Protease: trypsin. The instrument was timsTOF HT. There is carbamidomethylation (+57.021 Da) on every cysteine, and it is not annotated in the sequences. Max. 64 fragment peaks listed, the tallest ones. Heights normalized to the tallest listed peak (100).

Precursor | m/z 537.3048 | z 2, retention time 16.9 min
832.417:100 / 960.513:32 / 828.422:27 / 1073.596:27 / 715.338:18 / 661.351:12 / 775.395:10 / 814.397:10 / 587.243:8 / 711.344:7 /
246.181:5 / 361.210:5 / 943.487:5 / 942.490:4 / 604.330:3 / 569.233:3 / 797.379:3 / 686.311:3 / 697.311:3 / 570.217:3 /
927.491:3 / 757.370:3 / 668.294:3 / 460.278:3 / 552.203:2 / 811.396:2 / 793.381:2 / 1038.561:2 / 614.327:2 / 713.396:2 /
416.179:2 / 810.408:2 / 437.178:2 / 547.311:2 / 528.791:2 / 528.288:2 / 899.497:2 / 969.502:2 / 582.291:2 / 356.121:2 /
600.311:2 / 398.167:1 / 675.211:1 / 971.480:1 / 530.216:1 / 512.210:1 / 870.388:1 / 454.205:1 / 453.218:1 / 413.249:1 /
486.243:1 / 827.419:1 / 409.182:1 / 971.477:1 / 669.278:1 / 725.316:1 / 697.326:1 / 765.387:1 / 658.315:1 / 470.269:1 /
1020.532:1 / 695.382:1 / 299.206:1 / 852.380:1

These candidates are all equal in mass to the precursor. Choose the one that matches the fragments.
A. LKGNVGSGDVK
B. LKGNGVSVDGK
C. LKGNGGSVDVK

Option C.

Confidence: almost certain
What each peak is: y2 246.181 | b3 299.206 | y3 361.210 | b4 413.249 | y4 460.278 | b5 470.269 | precursor-NH3++ 528.791 | y5 547.311 | y6 604.330 | b7 614.327 | y7 661.351 | b8-H2O 695.382 | b8 713.396 | y8 775.395 | b9-H2O 810.408 | b9-NH3 811.396 | y9-H2O 814.397 | b9 828.422 | y9 832.417 | a10 899.497 | b10 927.491 | y10-NH3 943.487 | y10 960.513 | precursor 1073.596